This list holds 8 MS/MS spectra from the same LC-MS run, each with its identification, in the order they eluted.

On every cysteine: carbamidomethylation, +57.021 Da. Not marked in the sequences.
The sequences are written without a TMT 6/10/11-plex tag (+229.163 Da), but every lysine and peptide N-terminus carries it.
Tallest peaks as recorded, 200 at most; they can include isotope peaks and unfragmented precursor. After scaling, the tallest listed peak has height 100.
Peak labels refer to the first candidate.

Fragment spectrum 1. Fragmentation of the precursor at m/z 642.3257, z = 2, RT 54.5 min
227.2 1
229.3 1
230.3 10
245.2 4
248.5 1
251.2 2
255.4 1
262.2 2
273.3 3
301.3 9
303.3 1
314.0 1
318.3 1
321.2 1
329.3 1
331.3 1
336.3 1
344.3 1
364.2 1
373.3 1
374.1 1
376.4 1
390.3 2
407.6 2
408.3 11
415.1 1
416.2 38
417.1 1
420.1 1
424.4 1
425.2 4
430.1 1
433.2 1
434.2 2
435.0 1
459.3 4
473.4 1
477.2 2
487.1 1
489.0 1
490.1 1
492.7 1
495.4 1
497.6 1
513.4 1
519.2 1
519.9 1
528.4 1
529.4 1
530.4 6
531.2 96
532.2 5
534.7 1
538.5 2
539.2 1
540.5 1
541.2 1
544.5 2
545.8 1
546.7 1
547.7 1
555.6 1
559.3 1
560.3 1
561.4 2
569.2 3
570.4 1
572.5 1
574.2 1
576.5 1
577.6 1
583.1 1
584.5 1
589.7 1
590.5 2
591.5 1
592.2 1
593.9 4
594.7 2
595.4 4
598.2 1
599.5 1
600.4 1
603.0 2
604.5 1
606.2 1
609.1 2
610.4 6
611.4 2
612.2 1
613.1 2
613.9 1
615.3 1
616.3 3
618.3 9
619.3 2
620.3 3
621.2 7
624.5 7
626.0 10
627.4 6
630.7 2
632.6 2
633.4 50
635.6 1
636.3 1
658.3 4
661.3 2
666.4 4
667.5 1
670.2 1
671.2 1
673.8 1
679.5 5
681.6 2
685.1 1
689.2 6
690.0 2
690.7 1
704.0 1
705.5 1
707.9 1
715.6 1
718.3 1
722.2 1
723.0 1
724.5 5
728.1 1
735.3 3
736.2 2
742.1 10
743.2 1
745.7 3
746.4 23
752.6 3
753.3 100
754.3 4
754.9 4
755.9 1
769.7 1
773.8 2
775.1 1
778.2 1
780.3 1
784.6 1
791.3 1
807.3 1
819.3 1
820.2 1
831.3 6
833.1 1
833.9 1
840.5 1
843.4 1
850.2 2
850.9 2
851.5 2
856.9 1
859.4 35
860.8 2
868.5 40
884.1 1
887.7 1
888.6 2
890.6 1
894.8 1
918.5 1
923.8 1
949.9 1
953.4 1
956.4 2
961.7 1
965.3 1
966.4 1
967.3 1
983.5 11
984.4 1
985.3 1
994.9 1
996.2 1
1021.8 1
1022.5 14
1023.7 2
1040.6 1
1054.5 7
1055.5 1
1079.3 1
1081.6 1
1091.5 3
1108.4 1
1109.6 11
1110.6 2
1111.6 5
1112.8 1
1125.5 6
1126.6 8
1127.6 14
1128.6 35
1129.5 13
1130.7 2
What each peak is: 425.2 = y3; 538.5 = y4; 595.4 = y5; 666.4 = y6; 753.3 = y7; 868.5 = y8; 983.5 = y9; 301.3 = b1; 416.2 = b2; 531.2 = b3; 618.3 = b4; 746.4 = b6; 859.4 = b7; 1022.5 = b8; 1109.6 = b9; 245.2 = y2-NH3; 408.3 = y3-NH3; 1091.5 = b9-H2O; 273.3 = a1; 633.4 = parent-H2O^2+; 417.1 = b2 isotope; 532.2 = b3 isotope; 619.3 = b4 isotope; 667.5 = y6 isotope; 754.3 = y7 isotope; 984.4 = y9 isotope; 1023.7 = b8 isotope; 1110.6 = b9 isotope
Possible sequences:
* ADDSAGIYSR, probability 99%
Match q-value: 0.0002
Species: Paratrimastix pyriformis
Measured neutral mass: 1282.637 Da
Order not fixed by the main ion series: none

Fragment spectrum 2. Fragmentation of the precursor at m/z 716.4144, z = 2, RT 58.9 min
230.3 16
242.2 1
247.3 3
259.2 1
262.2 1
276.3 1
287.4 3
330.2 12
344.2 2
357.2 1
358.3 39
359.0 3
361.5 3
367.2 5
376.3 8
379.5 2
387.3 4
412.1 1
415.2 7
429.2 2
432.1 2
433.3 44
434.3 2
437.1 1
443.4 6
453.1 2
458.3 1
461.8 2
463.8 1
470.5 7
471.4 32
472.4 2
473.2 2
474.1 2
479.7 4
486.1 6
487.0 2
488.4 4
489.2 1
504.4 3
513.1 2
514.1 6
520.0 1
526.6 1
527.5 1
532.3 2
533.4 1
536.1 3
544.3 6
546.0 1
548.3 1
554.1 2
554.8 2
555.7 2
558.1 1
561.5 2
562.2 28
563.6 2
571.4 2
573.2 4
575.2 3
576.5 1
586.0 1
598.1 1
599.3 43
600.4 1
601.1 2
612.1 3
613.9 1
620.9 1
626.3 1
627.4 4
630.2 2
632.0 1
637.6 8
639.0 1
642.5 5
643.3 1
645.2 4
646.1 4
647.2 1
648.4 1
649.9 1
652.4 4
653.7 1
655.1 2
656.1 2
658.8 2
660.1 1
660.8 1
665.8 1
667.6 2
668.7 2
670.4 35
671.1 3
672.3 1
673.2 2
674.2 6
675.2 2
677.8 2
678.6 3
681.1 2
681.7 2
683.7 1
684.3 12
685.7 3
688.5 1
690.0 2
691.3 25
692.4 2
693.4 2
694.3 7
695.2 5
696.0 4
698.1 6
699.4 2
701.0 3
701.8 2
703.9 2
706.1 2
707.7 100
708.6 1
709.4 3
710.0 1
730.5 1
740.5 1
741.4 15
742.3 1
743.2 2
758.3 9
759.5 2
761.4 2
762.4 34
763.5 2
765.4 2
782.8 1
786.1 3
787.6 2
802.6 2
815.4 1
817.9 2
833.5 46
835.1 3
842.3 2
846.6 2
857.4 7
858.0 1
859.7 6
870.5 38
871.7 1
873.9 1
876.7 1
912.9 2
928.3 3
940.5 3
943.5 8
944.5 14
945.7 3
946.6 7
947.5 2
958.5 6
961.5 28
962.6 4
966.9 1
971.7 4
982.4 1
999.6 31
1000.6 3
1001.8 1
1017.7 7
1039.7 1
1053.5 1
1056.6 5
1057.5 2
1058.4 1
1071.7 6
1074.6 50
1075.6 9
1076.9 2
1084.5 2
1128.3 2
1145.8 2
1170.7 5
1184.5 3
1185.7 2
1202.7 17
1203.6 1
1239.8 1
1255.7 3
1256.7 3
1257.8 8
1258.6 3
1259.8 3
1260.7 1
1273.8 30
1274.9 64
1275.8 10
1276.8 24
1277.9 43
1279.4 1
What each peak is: 376.3 = y1; 433.3 = y2; 562.2 = y3; 691.3 = y4; 762.4 = y5; 833.5 = y6; 961.5 = y7; 1074.6 = y8; 358.3 = b1; 471.4 = b2; 599.3 = b3; 670.4 = b4; 741.4 = b5; 870.5 = b6; 999.6 = b7; 415.2 = y2-H2O; 544.3 = y3-H2O; 943.5 = y7-H2O; 944.5 = y7-NH3; 652.4 = b4-H2O; 330.2 = a1; 443.4 = a2; 571.4 = a3; 707.7 = parent-H2O^2+; 434.3 = y2 isotope; 472.4 = b2 isotope; 600.4 = b3 isotope; 692.4 = y4 isotope; 742.3 = b5 isotope; 763.5 = y5 isotope; 871.7 = b6 isotope; 962.6 = y7 isotope; 1000.6 = b7 isotope; 1075.6 = y8 isotope
Possible sequences:
* QLQAAEEGK, probability 99%
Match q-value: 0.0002
Species: Paratrimastix pyriformis
Measured neutral mass: 1430.814 Da
Order not fixed by the main ion series: none

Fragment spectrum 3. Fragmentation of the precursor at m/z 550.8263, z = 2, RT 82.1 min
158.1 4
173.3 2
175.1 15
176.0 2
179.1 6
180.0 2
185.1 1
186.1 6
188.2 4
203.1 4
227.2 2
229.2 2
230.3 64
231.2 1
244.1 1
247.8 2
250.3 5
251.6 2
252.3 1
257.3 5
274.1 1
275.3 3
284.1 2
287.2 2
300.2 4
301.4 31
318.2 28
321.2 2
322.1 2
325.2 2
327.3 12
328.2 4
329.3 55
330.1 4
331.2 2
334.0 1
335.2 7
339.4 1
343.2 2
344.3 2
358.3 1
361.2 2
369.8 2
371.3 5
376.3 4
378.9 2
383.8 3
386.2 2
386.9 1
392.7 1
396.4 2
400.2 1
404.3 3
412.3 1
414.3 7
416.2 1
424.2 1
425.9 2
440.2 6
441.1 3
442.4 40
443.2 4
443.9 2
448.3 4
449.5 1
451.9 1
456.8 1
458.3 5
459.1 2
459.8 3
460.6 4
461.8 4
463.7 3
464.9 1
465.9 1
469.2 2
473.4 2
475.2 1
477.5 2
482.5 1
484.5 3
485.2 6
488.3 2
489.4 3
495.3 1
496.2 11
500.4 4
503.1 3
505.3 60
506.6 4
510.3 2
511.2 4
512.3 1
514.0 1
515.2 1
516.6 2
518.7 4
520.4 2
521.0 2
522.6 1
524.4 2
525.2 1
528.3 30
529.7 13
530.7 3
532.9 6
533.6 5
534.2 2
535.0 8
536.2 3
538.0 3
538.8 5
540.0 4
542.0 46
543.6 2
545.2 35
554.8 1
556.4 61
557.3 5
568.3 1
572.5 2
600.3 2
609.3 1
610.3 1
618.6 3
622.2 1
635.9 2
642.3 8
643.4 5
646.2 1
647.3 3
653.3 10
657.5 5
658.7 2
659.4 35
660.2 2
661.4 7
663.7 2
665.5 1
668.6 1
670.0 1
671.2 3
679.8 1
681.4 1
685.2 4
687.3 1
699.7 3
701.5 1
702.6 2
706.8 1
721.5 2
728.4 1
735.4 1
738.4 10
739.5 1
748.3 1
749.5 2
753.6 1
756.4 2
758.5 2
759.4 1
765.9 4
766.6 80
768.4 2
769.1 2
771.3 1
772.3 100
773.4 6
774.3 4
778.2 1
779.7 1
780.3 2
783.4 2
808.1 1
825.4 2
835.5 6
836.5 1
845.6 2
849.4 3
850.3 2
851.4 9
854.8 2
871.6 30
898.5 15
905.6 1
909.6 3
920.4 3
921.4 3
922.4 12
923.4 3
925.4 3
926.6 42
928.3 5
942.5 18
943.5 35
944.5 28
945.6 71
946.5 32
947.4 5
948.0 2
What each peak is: 175.1 = y1; 335.2 = y2; 448.3 = y3; 545.2 = y4; 659.4 = y5; 772.3 = y6; 329.3 = b1; 442.4 = b2; 556.4 = b3; 653.3 = b4; 766.6 = b5; 926.6 = b6; 158.1 = y1-NH3; 318.2 = y2-NH3; 642.3 = y5-NH3; 749.5 = b5-NH3; 301.4 = a1; 414.3 = a2; 898.5 = a6; 528.3 = y4-NH3 or a3; 542.0 = parent-H2O^2+; 443.2 = b2 isotope; 449.5 = y3 isotope; 557.3 = b3 isotope; 660.2 = y5 isotope; 773.4 = y6 isotope
Possible sequences:
* VINPLCR, probability 99%
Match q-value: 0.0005
Species: Paratrimastix pyriformis
Measured neutral mass: 1099.638 Da
Order not fixed by the main ion series: none

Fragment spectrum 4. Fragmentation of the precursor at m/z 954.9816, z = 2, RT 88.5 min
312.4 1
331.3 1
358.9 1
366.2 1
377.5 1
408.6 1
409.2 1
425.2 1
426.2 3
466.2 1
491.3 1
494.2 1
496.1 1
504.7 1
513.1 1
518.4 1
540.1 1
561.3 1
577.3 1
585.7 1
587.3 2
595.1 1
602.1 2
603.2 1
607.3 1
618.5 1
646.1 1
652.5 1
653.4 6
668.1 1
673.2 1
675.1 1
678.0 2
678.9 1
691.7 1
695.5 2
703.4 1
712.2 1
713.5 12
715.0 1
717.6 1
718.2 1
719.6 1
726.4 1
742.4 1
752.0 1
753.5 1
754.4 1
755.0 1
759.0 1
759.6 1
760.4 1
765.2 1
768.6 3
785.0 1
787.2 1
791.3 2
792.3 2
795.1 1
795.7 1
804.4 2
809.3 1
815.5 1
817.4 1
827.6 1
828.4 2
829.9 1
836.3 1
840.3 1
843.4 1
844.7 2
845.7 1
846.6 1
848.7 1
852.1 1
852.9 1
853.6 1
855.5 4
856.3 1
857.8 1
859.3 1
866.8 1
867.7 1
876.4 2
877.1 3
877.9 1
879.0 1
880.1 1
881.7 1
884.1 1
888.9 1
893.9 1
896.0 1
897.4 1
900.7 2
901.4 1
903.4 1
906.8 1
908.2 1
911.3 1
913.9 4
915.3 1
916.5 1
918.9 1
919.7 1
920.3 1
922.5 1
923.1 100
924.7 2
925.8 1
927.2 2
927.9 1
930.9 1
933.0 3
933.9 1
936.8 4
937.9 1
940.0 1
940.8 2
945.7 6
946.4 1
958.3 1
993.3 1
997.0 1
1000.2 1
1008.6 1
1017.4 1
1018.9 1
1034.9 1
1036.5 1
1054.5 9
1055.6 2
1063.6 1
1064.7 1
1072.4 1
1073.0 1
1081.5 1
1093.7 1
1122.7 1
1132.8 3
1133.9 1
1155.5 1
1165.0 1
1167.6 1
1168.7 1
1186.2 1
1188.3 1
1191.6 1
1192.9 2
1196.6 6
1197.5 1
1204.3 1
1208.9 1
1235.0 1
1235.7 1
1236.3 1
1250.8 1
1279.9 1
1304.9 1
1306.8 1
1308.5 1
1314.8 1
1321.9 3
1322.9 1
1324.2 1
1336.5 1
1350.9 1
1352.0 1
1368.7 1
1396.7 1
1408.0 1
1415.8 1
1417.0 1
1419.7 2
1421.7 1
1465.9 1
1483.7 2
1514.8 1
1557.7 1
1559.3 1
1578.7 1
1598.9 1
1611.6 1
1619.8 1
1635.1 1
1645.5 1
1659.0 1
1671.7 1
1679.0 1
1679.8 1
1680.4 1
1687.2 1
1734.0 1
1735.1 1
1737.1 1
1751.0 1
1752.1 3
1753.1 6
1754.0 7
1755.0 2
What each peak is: 426.2 = y4; 713.5 = y7; 1054.5 = y10; 855.5 = b5; 1196.6 = b8; 1483.7 = b11; 856.3 = b5 isotope; 1055.6 = y10 isotope; 1197.5 = b8 isotope
Possible sequences:
* TYTM[Oxidation]LPEDTVSPPGR, probability 99%
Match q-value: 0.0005
Species: Paratrimastix pyriformis
Measured neutral mass: 1907.949 Da
Order not fixed by the main ion series: T1-L5, P6-D8, T9-S11, P12-R15

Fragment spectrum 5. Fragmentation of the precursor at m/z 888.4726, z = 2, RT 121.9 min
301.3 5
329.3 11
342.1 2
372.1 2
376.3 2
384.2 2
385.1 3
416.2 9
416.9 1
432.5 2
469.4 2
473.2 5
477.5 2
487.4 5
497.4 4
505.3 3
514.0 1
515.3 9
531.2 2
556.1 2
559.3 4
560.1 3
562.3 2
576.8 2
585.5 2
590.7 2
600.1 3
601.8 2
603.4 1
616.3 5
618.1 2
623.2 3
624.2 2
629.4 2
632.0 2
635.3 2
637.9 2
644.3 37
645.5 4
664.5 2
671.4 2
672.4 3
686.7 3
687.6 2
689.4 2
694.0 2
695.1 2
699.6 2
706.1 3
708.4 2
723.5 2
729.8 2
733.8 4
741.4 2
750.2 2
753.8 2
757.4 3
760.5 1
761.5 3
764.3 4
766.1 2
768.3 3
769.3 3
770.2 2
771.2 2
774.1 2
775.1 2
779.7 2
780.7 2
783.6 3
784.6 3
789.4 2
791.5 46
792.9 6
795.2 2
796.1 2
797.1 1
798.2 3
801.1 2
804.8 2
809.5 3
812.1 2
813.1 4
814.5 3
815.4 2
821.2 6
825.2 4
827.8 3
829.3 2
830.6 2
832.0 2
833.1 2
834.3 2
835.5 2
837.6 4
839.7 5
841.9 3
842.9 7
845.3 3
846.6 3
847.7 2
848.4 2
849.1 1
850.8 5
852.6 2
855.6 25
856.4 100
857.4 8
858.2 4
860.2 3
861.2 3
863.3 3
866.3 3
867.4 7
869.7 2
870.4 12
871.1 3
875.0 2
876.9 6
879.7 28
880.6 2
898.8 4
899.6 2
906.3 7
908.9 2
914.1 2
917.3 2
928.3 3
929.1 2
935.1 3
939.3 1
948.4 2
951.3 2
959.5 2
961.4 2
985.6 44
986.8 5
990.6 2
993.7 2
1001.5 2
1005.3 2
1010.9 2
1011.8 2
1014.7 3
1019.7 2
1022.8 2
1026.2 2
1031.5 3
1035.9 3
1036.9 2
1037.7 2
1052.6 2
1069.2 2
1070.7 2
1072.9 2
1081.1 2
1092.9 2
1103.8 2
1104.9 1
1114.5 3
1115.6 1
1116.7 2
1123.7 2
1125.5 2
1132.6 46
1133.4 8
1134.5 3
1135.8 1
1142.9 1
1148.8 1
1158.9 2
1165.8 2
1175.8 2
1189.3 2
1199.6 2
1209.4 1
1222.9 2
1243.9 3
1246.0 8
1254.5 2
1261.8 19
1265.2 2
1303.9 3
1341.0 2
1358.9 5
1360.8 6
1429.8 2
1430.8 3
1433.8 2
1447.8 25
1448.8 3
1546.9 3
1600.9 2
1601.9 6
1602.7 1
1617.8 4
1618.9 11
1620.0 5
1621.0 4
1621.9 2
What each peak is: 531.2 = y4; 791.5 = y6; 1132.6 = y9; 1261.8 = y10; 1360.8 = y11; 1447.8 = y12; 329.3 = b1; 416.2 = b2; 515.3 = b3; 741.4 = b5; 870.4 = b6; 985.6 = b7; 1358.9 = b10; 1601.9 = b12; 1429.8 = y12-H2O; 497.4 = b3-H2O; 301.3 = a1; 487.4 = a3; 644.3 = y5 or b4; 879.7 = parent-H2O^2+; 1133.4 = y9 isotope; 1448.8 = y12 isotope; 1602.7 = b12 isotope
Possible sequences:
* VSVEPEDFILNER, probability 99%
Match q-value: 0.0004
Species: Paratrimastix pyriformis
Measured neutral mass: 1774.931 Da
Order not fixed by the main ion series: F8-I9, N11-E12

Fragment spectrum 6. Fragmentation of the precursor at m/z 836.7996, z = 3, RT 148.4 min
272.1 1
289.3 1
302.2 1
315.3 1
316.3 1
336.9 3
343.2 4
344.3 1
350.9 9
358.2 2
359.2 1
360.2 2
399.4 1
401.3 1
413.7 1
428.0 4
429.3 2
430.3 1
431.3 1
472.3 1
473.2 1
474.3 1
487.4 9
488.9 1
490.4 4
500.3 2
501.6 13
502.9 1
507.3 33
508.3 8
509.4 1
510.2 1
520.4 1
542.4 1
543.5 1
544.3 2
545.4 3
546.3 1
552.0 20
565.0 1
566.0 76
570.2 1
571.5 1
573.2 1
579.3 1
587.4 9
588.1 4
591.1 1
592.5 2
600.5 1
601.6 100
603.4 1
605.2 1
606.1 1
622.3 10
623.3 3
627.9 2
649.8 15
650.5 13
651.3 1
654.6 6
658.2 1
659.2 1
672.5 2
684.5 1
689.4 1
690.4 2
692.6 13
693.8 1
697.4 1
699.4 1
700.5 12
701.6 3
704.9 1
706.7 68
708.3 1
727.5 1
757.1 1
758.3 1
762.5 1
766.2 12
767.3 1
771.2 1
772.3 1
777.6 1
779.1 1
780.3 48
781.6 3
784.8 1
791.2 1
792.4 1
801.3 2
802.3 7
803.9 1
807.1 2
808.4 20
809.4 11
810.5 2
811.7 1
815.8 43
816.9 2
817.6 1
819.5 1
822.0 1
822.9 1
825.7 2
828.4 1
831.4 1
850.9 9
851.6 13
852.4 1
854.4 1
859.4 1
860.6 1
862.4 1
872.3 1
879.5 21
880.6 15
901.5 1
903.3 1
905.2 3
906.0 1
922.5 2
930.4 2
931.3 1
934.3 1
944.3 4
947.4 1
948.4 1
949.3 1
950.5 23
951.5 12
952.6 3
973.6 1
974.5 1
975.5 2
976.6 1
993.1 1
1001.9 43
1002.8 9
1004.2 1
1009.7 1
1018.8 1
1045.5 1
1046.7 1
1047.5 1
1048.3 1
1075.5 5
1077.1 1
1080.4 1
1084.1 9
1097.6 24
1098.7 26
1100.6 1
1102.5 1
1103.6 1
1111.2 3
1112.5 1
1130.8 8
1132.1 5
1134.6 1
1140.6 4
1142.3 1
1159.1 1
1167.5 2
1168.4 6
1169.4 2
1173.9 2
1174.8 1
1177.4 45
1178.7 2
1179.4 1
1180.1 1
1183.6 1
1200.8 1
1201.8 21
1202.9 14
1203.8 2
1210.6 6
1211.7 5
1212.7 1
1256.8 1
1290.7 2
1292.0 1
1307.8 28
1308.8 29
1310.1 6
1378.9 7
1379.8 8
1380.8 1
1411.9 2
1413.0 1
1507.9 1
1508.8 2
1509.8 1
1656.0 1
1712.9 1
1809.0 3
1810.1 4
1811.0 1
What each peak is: 360.2 = y3; 507.3 = y4; 622.3 = y5; 808.4 = y6; 879.5 = y7; 950.5 = y8; 1097.6 = y9; 1210.6 = y10; 1307.8 = y11; 654.6 = y11^2+; 1378.9 = y12; 1809.0 = y16; 905.2 = y16^2+; 700.5 = b2; 350.9 = b2^2+; 428.0 = b4^2+; 501.6 = b5^2+; 1130.8 = b6; 566.0 = b6^2+; 1201.8 = b7; 601.6 = b7^2+; 649.8 = b8^2+; 706.7 = b9^2+; 780.3 = b10^2+; 815.8 = b11^2+; 850.9 = b12^2+; 944.3 = b13^2+; 490.4 = y4-NH3; 1001.9 = b14^2+ or b5; 508.3 = y4 isotope; 623.3 = y5 isotope; 701.6 = b2 isotope; 809.4 = y6 isotope; 880.6 = y7 isotope; 951.5 = y8 isotope; 1202.9 = b7 isotope; 1211.7 = y10 isotope
Possible sequences:
* LKPGFEAPIFAAWDFANR, probability 99%
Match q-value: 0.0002
Species: Paratrimastix pyriformis
Measured neutral mass: 2507.377 Da
Order not fixed by the main ion series: L1-K2, P3-G4, A16-R18

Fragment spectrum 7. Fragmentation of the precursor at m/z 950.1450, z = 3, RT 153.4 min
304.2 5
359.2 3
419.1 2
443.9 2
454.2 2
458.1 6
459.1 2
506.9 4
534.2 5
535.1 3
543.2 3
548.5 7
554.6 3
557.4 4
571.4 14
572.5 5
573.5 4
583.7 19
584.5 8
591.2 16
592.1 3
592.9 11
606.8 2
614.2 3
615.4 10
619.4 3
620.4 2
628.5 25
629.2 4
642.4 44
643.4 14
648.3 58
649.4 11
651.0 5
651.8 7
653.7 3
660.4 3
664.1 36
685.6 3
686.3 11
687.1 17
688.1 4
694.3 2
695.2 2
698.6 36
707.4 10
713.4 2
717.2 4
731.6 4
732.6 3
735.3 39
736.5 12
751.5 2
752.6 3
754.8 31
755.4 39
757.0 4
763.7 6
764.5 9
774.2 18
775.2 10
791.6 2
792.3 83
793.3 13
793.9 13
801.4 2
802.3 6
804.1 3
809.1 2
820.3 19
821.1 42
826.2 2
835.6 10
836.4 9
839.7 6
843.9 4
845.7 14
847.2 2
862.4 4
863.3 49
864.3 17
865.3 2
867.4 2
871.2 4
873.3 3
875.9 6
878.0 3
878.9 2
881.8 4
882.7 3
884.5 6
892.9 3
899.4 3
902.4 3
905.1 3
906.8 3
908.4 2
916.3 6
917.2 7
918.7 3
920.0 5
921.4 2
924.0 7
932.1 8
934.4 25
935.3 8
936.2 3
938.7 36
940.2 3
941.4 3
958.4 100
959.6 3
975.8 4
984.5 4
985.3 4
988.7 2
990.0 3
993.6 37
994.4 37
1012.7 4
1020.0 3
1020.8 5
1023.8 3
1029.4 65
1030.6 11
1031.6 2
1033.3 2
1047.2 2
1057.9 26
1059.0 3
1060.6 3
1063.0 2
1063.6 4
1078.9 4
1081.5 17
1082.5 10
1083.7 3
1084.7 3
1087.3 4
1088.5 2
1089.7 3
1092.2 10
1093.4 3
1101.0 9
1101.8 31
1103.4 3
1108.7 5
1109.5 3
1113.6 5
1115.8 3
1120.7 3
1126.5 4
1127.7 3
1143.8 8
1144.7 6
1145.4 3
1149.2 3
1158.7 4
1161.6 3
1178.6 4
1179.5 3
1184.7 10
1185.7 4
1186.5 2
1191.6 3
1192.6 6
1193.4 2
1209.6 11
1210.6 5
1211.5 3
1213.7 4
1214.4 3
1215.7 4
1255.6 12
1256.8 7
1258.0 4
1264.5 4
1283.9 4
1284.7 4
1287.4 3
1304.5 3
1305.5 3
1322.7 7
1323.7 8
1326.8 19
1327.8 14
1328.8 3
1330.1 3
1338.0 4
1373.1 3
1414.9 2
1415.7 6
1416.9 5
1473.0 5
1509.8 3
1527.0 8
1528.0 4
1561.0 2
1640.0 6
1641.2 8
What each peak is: 304.2 = y2; 419.1 = y3; 534.2 = y4; 591.2 = y5; 648.3 = y6; 735.3 = y7; 792.3 = y8; 863.3 = y9; 934.4 = y10; 1081.5 = y11; 1209.6 = y12; 1322.7 = y13; 359.2 = b1; 571.4 = b3; 642.4 = b4; 941.4 = b7; 1113.6 = b9; 1184.7 = b10; 592.9 = b10^2+; 1255.6 = b11; 628.5 = b11^2+; 1326.8 = b12; 664.1 = b12^2+; 707.4 = b13^2+; 1640.0 = b15; 820.3 = b15^2+; 958.4 = b17^2+; 993.6 = b18^2+; 1029.4 = b19^2+; 1057.9 = b20^2+; 1101.0 = b21^2+; 698.6 = b13-H2O^2+; 1092.2 = b21-H2O^2+; 572.5 = b3 isotope; 592.1 = y5 isotope; 643.4 = b4 isotope; 649.4 = y6 isotope; 793.3 = y8 isotope; 864.3 = y9 isotope; 935.3 = y10 isotope; 1082.5 = y11 isotope; 1185.7 = b10 isotope; 1210.6 = y12 isotope; 1256.8 = b11 isotope; 1327.8 = b12 isotope
Possible sequences:
* EVLAPSDATAAASLLQFAAGSGGDDER, probability 99%
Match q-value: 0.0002
Measured neutral mass: 2847.413 Da
Order not fixed by the main ion series: V2-L3, P5-D7, A8-T9, E26-R27

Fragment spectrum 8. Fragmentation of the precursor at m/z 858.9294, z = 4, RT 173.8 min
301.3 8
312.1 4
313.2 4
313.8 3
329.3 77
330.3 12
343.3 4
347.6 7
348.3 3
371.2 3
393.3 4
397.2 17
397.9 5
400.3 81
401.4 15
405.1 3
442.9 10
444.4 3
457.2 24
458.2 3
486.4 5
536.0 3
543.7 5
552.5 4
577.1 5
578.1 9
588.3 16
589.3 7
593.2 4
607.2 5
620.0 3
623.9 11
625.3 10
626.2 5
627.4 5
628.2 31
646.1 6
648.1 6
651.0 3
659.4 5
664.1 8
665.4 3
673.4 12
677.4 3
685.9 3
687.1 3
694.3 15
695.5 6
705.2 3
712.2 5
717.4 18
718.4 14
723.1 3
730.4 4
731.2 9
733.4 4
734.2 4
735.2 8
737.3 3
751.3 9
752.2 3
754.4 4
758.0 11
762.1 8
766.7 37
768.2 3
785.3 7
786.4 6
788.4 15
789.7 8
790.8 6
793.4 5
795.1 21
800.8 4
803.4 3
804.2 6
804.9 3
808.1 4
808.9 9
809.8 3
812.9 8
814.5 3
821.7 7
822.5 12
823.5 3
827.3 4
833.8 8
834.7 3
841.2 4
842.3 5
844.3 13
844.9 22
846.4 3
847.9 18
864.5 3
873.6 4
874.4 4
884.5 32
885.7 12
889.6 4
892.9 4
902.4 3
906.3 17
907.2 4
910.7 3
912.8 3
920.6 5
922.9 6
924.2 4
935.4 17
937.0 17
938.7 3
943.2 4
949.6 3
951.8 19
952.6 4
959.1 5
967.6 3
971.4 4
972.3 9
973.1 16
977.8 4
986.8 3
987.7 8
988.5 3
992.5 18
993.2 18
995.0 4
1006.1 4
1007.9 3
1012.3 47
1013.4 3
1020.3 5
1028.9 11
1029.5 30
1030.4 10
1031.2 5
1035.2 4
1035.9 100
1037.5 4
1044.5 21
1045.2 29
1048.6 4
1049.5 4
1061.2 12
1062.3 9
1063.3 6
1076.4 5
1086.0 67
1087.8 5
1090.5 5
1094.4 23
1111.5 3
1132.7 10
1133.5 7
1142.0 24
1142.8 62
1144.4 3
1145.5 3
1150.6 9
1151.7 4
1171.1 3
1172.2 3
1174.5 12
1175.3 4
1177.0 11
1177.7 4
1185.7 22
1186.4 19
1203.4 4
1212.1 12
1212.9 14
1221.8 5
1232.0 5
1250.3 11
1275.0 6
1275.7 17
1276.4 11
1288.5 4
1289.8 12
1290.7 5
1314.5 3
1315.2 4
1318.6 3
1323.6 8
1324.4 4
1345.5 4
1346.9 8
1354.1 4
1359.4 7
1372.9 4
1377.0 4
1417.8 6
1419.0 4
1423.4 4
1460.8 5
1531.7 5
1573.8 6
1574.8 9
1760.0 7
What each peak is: 329.3 = y3; 457.2 = y5; 588.3 = y6; 717.4 = y7; 788.4 = y8; 935.4 = y9; 992.5 = y10; 1150.6 = y12; 951.8 = y20^2+; 1044.5 = y22^2+; 1094.4 = y23^2+; 1174.5 = y24^2+; 301.3 = b1; 625.3 = b4; 884.5 = b6; 442.9 = b6^2+; 1460.8 = b11; 1531.7 = b12; 766.7 = b12^2+; 937.0 = b16^2+; 972.3 = b17^2+; 1028.9 = b18^2+; 1086.0 = b19^2+; 1142.0 = b20^2+; 1185.7 = b21^2+; 1212.1 = b22-H2O^2+; 400.3 = y4 or b2; 458.2 = y5 isotope; 589.3 = y6 isotope; 626.2 = b4 isotope; 885.7 = b6 isotope; 1151.7 = y12 isotope
Possible sequences:
* AVPQCVSDCVDAGVQGAIILSAGFAEMGAPGR, probability 99%
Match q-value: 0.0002
Species: Paratrimastix pyriformis
Measured neutral mass: 3431.688 Da
Order not fixed by the main ion series: V2-Q4, C5-V6, S7-D8, G13-G16, G28-A29, P30-R32

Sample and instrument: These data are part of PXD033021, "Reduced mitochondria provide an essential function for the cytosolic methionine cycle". Sample organism: Paratrimastix pyriformis. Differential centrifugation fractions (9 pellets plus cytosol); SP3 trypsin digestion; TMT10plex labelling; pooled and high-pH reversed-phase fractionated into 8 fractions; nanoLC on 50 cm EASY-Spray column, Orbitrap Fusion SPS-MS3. Recorded for this sample: material: cells; tmt channels: differential centrifugation subcellular fractions (LOPIT). Protease for the digest: trypsin. The instrument in this experiment was Orbitrap Fusion; ions were fragmented by CID. Expect fragment mass errors of up to 0.5 m/z.